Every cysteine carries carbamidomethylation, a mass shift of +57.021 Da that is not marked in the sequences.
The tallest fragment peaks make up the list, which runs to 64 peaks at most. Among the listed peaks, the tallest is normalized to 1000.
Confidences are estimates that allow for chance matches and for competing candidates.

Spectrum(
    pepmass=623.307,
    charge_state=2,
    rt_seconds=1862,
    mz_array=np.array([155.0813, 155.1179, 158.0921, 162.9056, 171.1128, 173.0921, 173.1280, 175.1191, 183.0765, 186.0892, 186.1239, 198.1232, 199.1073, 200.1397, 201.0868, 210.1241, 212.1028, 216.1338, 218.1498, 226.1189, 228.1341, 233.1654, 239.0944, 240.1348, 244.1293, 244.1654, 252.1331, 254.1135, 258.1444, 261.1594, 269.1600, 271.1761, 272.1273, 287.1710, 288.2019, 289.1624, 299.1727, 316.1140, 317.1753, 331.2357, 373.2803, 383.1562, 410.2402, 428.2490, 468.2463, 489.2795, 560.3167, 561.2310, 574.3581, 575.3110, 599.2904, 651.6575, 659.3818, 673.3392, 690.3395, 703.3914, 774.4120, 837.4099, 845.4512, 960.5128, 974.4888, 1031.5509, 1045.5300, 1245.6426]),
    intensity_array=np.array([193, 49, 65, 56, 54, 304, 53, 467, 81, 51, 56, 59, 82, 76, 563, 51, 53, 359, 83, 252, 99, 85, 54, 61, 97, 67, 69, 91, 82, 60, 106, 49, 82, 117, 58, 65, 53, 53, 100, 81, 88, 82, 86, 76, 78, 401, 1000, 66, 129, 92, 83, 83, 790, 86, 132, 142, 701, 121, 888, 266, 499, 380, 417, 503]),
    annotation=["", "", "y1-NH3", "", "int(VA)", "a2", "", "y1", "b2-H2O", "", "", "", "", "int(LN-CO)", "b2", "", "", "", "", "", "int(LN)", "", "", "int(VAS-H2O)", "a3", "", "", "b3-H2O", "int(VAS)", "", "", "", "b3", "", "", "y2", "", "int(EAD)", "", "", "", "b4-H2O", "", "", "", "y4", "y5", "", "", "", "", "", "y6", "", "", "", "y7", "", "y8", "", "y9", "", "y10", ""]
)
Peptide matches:
* EAAEADVASLNR | high
Monoisotopic mass: 1244.5997 Da; Backbone bonds with an ion: 9 of 11; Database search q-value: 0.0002; Observed mass: 1244.599 Da; Order taken from the database: E1-A2, S9-L10
Probably mixed in: SKAAWESGVLAK (2+), giving 216.1338 [b2]; 218.1498 [y2]; 287.1710 [b3]; 331.2357 [y3]; 574.3581 [y6]; 960.5128 [y9]; 1031.5509 [y10]

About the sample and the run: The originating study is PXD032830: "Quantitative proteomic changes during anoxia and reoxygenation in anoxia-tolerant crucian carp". Experimental condition: organism: Carassius carassius. Proteins were cut into peptides with trypsin. Spectra from Q Exactive.